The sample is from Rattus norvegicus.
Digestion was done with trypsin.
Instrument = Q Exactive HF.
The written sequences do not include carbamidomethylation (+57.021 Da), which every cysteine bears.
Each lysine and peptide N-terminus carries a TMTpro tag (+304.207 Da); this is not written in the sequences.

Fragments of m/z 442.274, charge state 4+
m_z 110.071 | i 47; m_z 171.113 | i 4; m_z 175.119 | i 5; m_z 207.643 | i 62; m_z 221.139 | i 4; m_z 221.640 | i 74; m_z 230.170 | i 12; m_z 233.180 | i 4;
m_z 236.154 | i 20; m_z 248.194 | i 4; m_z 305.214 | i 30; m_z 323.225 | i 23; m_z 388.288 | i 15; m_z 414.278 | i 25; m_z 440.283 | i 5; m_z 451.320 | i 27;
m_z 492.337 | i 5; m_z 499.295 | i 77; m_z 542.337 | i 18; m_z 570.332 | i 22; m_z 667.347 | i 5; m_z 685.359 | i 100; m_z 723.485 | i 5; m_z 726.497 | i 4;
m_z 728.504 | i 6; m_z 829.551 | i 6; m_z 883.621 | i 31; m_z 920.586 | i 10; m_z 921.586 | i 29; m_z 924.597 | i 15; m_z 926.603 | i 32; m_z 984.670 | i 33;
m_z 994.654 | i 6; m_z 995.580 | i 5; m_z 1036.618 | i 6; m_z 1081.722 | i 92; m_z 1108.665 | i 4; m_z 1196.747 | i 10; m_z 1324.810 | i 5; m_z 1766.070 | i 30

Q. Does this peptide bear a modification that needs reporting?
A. The answer is no.

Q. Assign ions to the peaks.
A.
y(1) +K 451.320
y(2) +K 883.621
y(3) +T 984.670
y(4) +P 1081.722
y(5) +D 1196.747
y(7) +GA 1324.810
b(1)(2+) +H 221.640
b(2) +G 499.295
b(3) +A 570.332
b(4) +D 685.359
b(4)-H2O 667.347
a(1) 414.278
a(3) 542.337
parent 1766.070
H immonium 110.071
intact tag 305.214

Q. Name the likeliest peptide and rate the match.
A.
- HGADPTKK | firm

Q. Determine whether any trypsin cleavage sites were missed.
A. 1: after K7.

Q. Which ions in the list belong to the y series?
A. y1, y2, y3, y4, y5 and y7.

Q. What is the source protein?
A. Poly [ADP-ribose] polymerase (Tnks, A0ABK0LGN7), residues 762 to 769 (not unique: other genes encoding it, 1).